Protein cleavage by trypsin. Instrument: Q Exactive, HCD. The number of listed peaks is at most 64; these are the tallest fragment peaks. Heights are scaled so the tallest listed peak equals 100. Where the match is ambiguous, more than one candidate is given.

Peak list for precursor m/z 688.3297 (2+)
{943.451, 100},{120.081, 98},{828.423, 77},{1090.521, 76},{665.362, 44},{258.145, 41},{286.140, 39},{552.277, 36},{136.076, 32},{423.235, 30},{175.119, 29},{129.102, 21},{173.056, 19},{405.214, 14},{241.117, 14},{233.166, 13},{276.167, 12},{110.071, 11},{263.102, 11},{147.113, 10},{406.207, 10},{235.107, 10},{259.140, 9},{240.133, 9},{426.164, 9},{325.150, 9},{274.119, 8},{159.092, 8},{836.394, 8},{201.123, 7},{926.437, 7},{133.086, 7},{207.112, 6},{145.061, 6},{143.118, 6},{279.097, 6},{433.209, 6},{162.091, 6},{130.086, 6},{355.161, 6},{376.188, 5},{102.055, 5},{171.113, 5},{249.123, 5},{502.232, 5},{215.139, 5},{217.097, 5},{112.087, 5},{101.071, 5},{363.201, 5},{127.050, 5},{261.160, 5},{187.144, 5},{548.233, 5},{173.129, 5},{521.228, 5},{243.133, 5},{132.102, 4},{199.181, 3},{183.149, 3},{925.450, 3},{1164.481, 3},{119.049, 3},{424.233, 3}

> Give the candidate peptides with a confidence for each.
* N[Deamidated]GLFDYLEFTR (98%)

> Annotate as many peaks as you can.
943.451 y7, 120.081 Imm-F, 828.423 y6, 1090.521 y8, 665.362 y5, 258.145 a3, 286.140 b3, 552.277 y4, 136.076 Imm-Y, 423.235 y3, 175.119 y1, 173.056 b2, 405.214 a4, 233.166 int LF-28, 276.167 y2, 263.102 int FD, 406.207 y3-17, 235.107 int FD-28, 259.140 y2-17, 426.164 int FDY, 145.061 a2, 143.118 int GL-28, 279.097 int DY, 433.209 b4, 376.188 int LFD, 102.055 Imm-E, 171.113 int GL, 249.123 int FT, 215.139 int LE-28, 112.087 Imm-R-17, 261.160 int LF, 548.233 b5, 521.228 int DYLE, 243.133 int LE, 925.450 y7-18

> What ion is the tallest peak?
Assignment for m/z 943.451: y7, i.e. the last 7 residues (DYLEFTR), charge 1+.

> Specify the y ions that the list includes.
y1, y2, y3, y4, y5, y6, y7 and y8.

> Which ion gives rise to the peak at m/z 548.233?
The ion b5 accounts for m/z 548.233: the first 5 residues (NGLFD), charge 1+.